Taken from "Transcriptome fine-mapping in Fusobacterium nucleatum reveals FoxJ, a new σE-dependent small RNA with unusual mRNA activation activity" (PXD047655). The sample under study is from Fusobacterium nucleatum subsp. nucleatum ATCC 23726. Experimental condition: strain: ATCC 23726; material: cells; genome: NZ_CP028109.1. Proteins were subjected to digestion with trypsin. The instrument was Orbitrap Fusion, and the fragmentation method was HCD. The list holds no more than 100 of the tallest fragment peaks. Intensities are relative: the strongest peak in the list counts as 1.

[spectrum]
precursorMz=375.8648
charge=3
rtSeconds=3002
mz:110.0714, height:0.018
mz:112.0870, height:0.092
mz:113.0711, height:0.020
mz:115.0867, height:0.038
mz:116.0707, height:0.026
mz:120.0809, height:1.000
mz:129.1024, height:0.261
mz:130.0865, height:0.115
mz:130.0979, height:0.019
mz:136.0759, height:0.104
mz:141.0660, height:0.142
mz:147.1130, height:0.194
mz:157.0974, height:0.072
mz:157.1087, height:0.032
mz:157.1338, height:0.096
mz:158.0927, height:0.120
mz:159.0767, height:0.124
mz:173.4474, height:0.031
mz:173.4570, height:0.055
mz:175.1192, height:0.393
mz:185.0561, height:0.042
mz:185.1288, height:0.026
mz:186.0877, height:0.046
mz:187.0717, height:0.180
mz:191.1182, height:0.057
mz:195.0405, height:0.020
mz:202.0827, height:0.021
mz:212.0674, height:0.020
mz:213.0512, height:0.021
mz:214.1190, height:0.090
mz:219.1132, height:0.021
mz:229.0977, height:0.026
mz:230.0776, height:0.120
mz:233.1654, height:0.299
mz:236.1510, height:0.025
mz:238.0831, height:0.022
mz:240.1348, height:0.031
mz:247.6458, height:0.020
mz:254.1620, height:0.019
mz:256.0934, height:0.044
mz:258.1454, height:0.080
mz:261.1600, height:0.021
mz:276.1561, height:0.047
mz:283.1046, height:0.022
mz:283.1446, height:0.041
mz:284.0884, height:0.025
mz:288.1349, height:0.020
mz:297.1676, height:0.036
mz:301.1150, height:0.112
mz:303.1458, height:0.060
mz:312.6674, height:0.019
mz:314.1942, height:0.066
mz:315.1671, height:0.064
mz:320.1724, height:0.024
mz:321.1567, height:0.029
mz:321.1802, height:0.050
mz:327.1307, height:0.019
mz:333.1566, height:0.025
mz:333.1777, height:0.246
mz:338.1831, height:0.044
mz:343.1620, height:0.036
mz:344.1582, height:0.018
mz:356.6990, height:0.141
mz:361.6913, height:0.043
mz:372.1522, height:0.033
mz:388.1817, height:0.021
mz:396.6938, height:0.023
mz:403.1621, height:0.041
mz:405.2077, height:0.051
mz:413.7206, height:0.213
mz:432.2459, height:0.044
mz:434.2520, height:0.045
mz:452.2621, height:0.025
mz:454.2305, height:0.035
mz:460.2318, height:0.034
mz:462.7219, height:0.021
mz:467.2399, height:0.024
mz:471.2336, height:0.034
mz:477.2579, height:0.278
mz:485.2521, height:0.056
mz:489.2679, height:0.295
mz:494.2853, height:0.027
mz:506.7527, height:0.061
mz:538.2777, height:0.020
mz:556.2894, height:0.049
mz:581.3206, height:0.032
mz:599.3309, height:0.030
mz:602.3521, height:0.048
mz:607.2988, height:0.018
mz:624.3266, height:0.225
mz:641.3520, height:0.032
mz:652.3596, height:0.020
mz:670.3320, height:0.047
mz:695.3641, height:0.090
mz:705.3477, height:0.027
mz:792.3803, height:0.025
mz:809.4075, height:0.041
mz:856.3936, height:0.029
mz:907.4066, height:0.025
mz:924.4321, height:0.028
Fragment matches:
y1 +R	175.1192
y3 +YR	494.2853
y3(2+)	247.6458
y4 +F	641.3520
y4(2+)	321.1802
y5(2+) +A	356.6990
y6(2+) +N	413.7206
y7(2+) +D	471.2336
y8(2+) +A	506.7527
b2 +IA	185.1288
y1-18	157.1087
y1-17	158.0927
y2-17	314.1942
y3-17	477.2579
y4-17	624.3266
y4-17(2+)	312.6674
y5-17	695.3641
y6-17	809.4075
y6-17(2+)	405.2077
y7-17	924.4321
y7-17(2+)	462.7219
a2	157.1338
internal AD-28	159.0767
internal NA	186.0877
internal AD	187.0717
internal AF-28	191.1182
internal DN-28	202.0827
internal AF	219.1132
internal DN	230.0776
internal ADN	301.1150
internal YR	320.1724
internal NAF	333.1566
internal ADNA	372.1522
internal FYR	467.2399
internal AFYR	538.2777
Imm-R-17	112.0870
Imm-F	120.0809
Imm-Y	136.0759
Interpretation: IADNAFYRR
How sure: 0.99
Mods: none
Monoisotopic mass: 1124.5727 Da
Share of listed intensity explained: 54%
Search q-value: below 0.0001
Protein match: Leucine-rich repeat domain-containing protein (HMPREF0397_0753, D5RC18)
Position in protein: 52-60